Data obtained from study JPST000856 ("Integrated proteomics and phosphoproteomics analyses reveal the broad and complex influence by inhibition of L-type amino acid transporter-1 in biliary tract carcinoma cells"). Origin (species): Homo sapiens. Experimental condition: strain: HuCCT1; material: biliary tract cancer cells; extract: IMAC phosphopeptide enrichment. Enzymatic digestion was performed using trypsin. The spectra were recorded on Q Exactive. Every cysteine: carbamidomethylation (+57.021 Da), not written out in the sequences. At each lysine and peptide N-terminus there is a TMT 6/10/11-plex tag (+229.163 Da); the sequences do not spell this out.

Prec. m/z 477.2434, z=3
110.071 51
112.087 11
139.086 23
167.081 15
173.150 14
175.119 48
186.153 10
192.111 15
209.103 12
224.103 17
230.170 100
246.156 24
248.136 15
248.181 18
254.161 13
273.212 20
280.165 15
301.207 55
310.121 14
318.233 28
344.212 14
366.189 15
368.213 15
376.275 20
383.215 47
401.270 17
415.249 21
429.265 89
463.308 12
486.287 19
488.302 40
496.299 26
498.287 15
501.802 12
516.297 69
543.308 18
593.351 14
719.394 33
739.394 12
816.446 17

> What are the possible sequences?
AQSPGS[Phospho]PLHAR
Estimated probability: 99%

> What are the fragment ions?
110.071 [immonium H]; 112.087 [immonium R-17]; 175.119 [y1]; 192.111 [y3^2]; 209.103 [internal HA]; 230.170 [tag ion]; 246.156 [y2]; 273.212 [a1]; 301.207 [b1]; 366.189 [y3-17]; 383.215 [y3]; 401.270 [a2]; 429.265 [b2]; 488.302 [a3]; 496.299 [y4]; 498.287 [b3-18]; 516.297 [b3]; 593.351 [y5]; 719.394 [y7-98]; 739.394 [b6-98]; 816.446 [y8-98]

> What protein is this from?
Protein Shroom2 (SHROOM2, Q13796), residues 1034 to 1044.

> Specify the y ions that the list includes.
y1, y2, y3, y4 and y5.

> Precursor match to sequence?
Theoretical m/z = 477.2432, thus error = +0.4 ppm.